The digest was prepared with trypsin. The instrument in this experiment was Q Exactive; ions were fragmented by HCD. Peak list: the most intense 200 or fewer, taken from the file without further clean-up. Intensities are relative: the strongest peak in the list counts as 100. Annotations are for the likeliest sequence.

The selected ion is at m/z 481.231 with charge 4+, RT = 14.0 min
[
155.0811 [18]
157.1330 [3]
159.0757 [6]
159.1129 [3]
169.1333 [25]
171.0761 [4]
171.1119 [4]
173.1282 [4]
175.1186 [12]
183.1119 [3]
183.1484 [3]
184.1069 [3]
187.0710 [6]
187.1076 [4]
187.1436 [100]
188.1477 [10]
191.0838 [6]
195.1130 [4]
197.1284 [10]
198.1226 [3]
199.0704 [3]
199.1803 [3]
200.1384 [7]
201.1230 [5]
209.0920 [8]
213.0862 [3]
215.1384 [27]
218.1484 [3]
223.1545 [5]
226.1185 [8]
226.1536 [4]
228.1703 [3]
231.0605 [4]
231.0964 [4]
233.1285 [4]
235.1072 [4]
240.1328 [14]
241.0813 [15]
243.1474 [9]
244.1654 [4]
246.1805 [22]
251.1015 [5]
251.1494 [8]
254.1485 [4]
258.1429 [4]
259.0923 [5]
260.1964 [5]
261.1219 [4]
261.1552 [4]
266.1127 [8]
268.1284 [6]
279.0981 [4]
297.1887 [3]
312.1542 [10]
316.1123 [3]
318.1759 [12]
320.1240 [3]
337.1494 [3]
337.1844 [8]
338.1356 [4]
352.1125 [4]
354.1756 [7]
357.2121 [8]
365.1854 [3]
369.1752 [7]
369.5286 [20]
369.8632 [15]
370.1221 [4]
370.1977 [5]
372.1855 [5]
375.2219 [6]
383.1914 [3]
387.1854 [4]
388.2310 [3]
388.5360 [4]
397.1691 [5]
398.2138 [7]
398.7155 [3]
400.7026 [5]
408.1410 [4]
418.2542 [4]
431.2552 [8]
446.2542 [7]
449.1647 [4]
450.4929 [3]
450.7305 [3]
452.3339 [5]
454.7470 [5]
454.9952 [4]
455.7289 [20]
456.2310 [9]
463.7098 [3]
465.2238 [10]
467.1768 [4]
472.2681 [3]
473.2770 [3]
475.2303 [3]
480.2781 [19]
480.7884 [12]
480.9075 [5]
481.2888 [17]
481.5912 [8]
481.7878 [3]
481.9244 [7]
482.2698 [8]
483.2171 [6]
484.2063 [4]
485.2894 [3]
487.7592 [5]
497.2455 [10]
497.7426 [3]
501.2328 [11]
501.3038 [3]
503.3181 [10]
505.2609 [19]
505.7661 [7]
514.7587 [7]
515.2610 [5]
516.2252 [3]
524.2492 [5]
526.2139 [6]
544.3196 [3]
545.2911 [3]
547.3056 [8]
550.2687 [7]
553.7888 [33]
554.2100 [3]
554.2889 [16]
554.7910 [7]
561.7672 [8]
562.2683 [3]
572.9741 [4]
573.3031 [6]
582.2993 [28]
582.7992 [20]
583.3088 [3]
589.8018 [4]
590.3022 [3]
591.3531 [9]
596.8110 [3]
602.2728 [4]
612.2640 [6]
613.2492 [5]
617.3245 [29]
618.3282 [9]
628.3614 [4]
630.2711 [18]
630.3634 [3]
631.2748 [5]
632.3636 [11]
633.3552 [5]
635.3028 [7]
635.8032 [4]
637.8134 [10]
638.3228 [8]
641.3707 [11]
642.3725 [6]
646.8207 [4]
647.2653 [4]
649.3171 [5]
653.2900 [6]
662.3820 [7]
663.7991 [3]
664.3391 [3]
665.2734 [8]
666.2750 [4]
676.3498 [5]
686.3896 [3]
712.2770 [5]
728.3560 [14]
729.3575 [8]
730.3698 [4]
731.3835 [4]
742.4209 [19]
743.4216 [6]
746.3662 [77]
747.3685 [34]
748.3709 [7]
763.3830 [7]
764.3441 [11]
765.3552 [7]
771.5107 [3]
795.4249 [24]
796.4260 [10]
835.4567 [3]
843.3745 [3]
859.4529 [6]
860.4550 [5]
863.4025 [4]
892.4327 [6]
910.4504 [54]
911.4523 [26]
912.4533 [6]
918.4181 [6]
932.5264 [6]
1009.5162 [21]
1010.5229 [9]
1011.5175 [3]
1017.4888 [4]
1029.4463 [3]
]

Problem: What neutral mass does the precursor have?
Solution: That works out to 1920.895 Da: (m/z − 1.00728) × 4.

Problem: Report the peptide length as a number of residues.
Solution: Number of residues: 16.

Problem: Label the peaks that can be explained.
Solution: y2 +VK = 246.1805, y3 +E = 375.2219, y4 +K = 503.3181, y5 +E = 632.3636, y6 +Y = 795.4249, y6++ = 398.2138, y7 +D = 910.4504, y7++ = 455.7289, y8 +V = 1009.5162, y8++ = 505.2609, y9++ +P = 553.7888, y9+++ = 369.5286, y10++ +G = 582.2993, y10+++ = 388.5360, y11++ +E = 646.8207, b2 +NK = 243.1474, b3 +E = 372.1855, b4 +E = 501.2328, b5 +E = 630.2711, y2-H2O = 228.1703, y3-H2O = 357.2121, y7-H2O = 892.4327, y11-H2O++ = 637.8134, b2-NH3 = 226.1185, b3-H2O = 354.1756, b4-H2O = 483.2171, b4-NH3 = 484.2063, b5-H2O = 612.2640, b5-NH3 = 613.2492, a5 = 602.2728, int GPV = 254.1485, int PVD = 312.1542, int EEG = 316.1123, int GPVD = 369.1752, int EGPV = 383.1914, int KEE = 387.1854, int DYE = 408.1410, int KEEE = 516.2252, y9+++ M+1 = 369.8632, y9+++ M+2 = 370.1977, y6++ M+1 = 398.7155, y7++ M+1 = 456.2310, y8++ M+1 = 505.7661, y9++ M+1 = 554.2889, y9++ M+2 = 554.7910, y10++ M+1 = 582.7992, b5 M+1 = 631.2748, y6 M+1 = 796.4260, y7 M+1 = 911.4523, y7 M+2 = 912.4533, y8 M+1 = 1010.5229, y8 M+2 = 1011.5175

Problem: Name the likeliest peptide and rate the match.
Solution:
#1 NKEEEEGPVDYEKEVK, secure
Further peaks fit a co-eluting peptide: HLSDAEKAPYIAK/3 at m/z 481.59, with y2 = 218.1484, b2 = 251.1494, b5 = 524.2492, y5 = 591.3531, b6 = 653.2900, y6 = 662.3820